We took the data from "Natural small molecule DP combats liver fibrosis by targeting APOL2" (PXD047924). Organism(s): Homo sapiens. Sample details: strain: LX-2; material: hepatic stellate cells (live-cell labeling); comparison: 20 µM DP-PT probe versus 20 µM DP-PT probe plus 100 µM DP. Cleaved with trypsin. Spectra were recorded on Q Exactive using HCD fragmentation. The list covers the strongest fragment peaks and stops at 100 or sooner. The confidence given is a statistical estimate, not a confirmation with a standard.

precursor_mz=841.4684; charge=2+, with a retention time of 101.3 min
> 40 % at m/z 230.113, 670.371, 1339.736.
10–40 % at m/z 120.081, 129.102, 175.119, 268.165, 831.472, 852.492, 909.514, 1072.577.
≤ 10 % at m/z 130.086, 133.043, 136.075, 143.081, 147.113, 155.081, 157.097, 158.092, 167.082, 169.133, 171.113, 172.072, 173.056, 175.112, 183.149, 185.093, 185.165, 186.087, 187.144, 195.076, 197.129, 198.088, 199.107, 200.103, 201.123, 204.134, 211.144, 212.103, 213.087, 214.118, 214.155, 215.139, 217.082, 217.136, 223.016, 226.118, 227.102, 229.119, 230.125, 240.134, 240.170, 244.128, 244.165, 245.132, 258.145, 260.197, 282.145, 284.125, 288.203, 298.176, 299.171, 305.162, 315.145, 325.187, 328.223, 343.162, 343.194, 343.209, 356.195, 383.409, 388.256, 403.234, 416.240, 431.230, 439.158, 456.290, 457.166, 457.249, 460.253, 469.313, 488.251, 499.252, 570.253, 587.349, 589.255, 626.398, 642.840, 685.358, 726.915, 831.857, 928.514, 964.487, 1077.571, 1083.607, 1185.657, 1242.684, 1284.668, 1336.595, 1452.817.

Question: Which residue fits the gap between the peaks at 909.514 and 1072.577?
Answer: The step is 163.063; tyrosine (Y) has residue mass 163.063 and matches it.

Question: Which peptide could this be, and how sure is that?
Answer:
1. TQIPGLYGPEGILPAR (99%)

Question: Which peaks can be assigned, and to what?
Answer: imm. Y = 136.075, int(PG) = 155.081, y1-NH3 = 158.092, int(GL) = 171.113, y1 = 175.119, int(IP-CO) = 183.149, int(PE-CO) = 199.107, int(IP) = 211.144, b2-H2O = 212.103, b2-NH3 = 213.087, int(PE) = 227.102, b2 = 230.113, int(IPG) = 268.165, int(GPE) = 284.125, b3-H2O = 325.187, b3 = 343.194, y3 = 343.209, int(PGLY) = 431.230, y4 = 456.290, int(PGLYG) = 488.251, y6 = 626.398, y13++ = 670.371, y14++ = 726.915, y8 = 852.492, y9 = 909.514, y10 = 1072.577, y11 = 1185.657, y12 = 1242.684, y14 = 1452.817

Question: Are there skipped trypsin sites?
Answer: No missed cleavages.

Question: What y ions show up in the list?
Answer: y1, y3, y4, y6, y8, y9, y10, y11, y12, y13 and y14.

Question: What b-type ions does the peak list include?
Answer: b2 and b3.